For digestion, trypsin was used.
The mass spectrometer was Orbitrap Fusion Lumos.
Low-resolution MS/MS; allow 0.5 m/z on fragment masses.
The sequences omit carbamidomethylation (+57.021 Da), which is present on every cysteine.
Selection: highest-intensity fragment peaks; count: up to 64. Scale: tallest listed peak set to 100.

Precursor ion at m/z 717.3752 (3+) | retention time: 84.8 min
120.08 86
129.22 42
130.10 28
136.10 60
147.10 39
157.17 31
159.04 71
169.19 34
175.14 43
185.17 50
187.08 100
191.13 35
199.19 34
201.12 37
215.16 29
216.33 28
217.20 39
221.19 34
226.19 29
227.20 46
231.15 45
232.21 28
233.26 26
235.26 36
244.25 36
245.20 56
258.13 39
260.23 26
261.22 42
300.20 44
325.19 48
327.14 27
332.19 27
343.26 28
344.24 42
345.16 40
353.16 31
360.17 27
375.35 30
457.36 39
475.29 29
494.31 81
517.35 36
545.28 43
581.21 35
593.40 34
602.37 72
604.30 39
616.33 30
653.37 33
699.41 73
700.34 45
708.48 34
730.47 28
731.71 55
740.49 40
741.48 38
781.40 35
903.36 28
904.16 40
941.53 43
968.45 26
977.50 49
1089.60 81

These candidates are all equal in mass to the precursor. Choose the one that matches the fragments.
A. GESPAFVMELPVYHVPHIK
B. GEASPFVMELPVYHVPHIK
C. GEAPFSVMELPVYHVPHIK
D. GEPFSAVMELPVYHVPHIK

Option B. A count of matched b and y ions gives 12 for A, 15 for B, 13 for C and 12 for D.

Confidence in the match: almost certain, 99%
Explained peaks: 120.08 imm F | 136.10 imm Y | 147.10 y1 | 159.04 a2 | 187.08 b2 | 258.13 b3 | 260.23 y2 | 327.14 b4-18 | 494.31 y4 | 545.28 y9^2 | 593.40 y5 | 730.47 y6 | 731.71 y12^2 | 781.40 y13^2 | 903.36 y15^2 | 1089.60 y9